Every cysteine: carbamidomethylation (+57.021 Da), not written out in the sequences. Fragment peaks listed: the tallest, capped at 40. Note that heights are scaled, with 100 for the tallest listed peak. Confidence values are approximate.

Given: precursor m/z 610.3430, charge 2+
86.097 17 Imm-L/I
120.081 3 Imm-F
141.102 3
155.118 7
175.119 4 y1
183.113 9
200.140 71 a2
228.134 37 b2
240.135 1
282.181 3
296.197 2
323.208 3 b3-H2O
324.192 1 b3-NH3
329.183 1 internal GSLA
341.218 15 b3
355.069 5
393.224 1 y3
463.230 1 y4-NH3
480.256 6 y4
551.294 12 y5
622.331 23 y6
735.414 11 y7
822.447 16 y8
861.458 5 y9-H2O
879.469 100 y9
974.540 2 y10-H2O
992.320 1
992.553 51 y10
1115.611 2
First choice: NLIGSLAASAFR
Confidence: very strong, 99%
Next best: none in contention
Elemental formula: C54H90N16O16
Monoisotopic mass: 1218.6721 Da
Bonds covered: 9 of 11
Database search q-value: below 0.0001
Precursor neutral mass: 1218.671 Da
Order not fixed by the main ion series: N1-L2, A10-F11

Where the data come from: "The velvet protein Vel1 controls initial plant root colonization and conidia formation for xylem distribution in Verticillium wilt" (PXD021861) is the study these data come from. This sample is of Verticillium dahliae JR2 origin. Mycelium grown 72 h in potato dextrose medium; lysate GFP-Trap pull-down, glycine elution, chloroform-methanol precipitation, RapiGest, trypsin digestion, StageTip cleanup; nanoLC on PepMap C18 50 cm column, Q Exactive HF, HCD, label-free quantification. Proteolytic enzyme: trypsin. MS instrument: Q Exactive HF. The peak lists were processed by MaxQuant, which moves fragments of known charge to their 1+ m/z.